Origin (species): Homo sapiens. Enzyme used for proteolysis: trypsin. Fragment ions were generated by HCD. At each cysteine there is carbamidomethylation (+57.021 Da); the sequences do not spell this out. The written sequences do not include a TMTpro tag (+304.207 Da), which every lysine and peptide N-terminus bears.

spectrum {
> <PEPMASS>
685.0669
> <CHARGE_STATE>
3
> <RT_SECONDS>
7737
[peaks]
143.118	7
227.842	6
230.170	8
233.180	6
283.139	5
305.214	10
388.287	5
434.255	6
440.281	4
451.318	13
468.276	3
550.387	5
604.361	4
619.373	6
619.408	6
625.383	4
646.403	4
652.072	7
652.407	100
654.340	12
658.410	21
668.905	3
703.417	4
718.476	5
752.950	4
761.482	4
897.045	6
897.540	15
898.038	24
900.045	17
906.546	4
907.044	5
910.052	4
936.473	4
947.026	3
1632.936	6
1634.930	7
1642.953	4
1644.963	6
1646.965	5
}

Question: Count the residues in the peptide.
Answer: It contains 10 residues.

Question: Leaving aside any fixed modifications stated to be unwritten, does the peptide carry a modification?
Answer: Reportable modification: yes; phosphorylation on S8.

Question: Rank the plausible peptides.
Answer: EGLSNKVS[Phospho]VK (confident)

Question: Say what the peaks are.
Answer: y1 (451.318) | y2 (550.387) | b1 (434.255) | b3 (604.361) | b6(2+) (619.373) | b7(2+) (668.905) | y3-H3PO4 (619.408) | y4-H3PO4 (718.476) | y9-H3PO4(2+) (761.482) | b8-H3PO4(2+) (703.417) | b9-H3PO4(2+) (752.950) | parent-H3PO4(3+) (652.407) | intact tag (305.214)

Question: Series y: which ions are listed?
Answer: y1 and y2.

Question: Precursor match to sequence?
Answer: The mass error is -0.6 ppm, as the calculated m/z is 685.0673.

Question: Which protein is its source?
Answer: Triple functional domain protein (TRIO, O75962), residues 2664 to 2673.

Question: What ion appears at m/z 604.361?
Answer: m/z 604.361 is due to b3, that is, the first 3 residues (EGL), charge 1+.